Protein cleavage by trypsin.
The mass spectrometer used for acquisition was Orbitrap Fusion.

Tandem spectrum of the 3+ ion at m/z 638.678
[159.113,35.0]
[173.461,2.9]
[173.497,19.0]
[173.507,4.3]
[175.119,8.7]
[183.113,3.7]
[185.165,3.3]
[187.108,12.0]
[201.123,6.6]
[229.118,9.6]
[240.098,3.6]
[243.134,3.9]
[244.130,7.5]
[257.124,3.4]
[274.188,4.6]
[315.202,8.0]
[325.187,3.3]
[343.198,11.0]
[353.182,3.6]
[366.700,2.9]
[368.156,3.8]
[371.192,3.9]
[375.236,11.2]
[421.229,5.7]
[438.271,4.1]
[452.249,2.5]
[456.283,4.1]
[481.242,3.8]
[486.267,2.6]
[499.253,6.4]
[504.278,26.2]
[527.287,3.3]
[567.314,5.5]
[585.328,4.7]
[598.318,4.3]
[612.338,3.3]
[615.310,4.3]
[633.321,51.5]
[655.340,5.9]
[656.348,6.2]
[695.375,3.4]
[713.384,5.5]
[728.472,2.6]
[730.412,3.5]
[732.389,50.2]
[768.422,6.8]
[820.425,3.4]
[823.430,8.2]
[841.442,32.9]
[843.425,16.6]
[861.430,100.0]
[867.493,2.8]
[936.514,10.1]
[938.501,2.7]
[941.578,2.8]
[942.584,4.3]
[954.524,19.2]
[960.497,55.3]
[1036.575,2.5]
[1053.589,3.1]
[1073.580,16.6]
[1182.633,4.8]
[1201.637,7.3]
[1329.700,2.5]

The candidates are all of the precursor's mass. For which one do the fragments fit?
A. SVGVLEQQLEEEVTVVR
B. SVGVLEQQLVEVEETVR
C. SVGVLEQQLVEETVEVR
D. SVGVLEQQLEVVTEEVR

Option B. Matches among the b and y ions: 14 for A, 22 for B, 19 for C and 18 for D.

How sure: 0.99
Annotation:
159.113,a2
175.119,y1
183.113,internal TV-H2O
187.108,b2
201.123,internal TV
229.118,internal VE
243.134,internal LE
244.130,b3
257.124,internal QQ
274.188,y2
315.202,a4
325.187,b4-H2O
343.198,b4
353.182,internal LEQ-H2O
366.700,y6^2
371.192,internal LEQ
375.236,y3
438.271,b5-H2O
456.283,b5
486.267,y4-H2O
499.253,internal LEQQ
504.278,y4
567.314,b6-H2O
585.328,b6
615.310,y5-H2O
633.321,y5
656.348,y11-H2O^2
695.375,b7-H2O
713.384,b7
732.389,y6
823.430,b8-H2O
841.442,b8
843.425,y7-H2O
861.430,y7
936.514,b9-H2O
954.524,b9
960.497,y8
1036.575,b10-NH3
1053.589,b10
1073.580,y9
1182.633,b11
1201.637,y10
1329.700,y11